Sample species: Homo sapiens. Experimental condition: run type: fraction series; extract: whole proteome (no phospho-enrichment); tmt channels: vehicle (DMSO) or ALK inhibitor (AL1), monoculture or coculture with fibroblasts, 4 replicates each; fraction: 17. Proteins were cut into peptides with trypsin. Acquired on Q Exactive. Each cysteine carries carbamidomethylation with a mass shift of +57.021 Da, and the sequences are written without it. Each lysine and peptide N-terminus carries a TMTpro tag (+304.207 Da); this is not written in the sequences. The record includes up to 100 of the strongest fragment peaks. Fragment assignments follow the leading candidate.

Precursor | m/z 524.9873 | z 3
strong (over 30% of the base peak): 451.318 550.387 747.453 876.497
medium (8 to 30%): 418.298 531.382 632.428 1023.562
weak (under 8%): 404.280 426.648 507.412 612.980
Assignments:
451.318: y1 +K
550.387: y2 +V
418.298: b1 +L
531.382: b2 +I
632.428: b3 +T
747.453: b4 +D
876.497: b5 +E
1023.562: b6 +F
Peptide: LITDEFVK
Match confidence: 99%
Mods: only the fixed ones | Monoisotopic mass: 1571.9420 Da | Precursor mass error: -1.2 ppm | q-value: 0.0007 | Observed mass: 1571.940 Da | Residues whose order the peaks leave open: none